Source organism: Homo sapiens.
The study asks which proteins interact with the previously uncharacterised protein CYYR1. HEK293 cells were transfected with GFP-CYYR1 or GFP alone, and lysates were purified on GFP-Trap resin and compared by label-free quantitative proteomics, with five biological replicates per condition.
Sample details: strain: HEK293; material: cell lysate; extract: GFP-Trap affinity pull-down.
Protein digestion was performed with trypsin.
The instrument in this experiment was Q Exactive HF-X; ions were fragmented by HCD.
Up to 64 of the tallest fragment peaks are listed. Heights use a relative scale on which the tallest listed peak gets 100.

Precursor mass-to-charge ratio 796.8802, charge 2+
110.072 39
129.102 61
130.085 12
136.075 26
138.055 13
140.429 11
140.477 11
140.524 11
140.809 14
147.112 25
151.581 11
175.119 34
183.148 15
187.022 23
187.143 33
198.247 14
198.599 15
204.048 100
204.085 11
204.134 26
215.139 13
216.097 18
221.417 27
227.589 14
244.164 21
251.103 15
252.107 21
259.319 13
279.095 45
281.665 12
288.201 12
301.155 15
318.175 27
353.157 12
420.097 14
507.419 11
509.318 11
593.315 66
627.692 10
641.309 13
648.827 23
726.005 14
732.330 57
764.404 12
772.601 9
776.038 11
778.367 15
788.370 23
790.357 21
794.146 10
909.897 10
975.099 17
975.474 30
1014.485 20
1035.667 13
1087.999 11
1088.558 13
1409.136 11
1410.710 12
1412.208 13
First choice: YDEPLGKNDGSVNGK
Confidence: 99%
Calculated mass: 1591.7478 Da | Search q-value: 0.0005 | Observed mass: 1591.746 Da | Order not fixed by the main ion series: Y1-D2, G6-K7, N8-V12
Peak assignments: 147.112 y1; 204.134 y2; 318.175 y3; 790.357 y8; 975.474 y10; 1088.558 y11; 593.315 y12(2+); 279.095 b2; 129.102 y1-H2O; 130.085 y1-NH3; 301.155 y3-NH3; 648.827 y13-H2O(2+); 251.103 a2; 788.370 parent-NH3(2+); 136.075 imm(Y)